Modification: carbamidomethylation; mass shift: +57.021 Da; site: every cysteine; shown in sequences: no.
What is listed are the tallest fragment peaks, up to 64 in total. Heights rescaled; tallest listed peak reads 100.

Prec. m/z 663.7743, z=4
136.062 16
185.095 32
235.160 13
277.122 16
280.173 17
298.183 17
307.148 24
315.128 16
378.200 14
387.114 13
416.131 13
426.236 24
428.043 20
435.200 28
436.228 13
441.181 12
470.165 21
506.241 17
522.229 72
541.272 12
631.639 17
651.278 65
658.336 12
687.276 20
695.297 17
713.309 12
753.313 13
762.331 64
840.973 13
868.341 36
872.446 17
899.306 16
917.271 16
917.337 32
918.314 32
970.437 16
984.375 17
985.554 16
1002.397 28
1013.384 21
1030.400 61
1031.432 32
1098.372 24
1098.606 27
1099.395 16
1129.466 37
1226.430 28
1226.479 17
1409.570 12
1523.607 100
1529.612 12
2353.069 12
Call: DGAEDAQDDLVPSIQDDGCESGACK, 0.90
Mods: only the fixed ones
Molecular formula: C103H162N30O48S2
Precursor mass error: +3.1 ppm
Share of listed intensity explained: 47%
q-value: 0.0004
Organism: Escherichia coli
Neutral mass: 2651.068 Da
Peak identities:
1523.607: y(14)
522.229: y(5)
651.278: y(6)
1030.400: b(10)
1129.466: b(11)
868.341: y(8)
1002.397: a(10)
1226.430: y(11)
435.200: y(4)
307.148: y(2)
426.236: internal-PSIQ
1098.372: y(10)
1013.384: b(10)-NH3
315.128: internal-DAQ
899.306: b(9)-H2O
753.313: y(14)-H2O²⁺

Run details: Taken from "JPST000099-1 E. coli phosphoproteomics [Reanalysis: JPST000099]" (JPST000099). The sample material stems from Escherichia coli. Bacterial proteins digested, phosphopeptides enriched with an optimised protocol, analysed by LC-MS/MS on a TripleTOF 5600. Conditions of this sample: extract: phosphopeptide enrichment. The peptides result from digestion with trypsin. What were the spectra measured on? TripleTOF 5600.